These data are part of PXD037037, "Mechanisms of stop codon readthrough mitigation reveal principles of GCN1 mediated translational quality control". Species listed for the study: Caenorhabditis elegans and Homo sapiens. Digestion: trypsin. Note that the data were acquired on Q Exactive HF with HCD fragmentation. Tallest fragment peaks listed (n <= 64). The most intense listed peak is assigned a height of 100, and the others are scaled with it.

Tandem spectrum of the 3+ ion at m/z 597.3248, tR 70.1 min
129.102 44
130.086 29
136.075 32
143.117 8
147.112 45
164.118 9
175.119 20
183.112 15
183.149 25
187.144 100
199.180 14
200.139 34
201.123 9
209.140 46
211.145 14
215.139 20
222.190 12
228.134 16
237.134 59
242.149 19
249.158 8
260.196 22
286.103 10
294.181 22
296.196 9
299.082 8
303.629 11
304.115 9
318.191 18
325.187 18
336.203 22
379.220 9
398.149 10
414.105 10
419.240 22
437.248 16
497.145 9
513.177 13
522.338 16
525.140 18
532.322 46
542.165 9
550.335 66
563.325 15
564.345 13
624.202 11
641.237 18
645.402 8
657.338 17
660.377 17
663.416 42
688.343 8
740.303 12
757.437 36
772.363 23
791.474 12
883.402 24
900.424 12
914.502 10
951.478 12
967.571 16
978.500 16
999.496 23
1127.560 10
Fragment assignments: none made
Rank 1: unknown
Observed mass: 1788.953 Da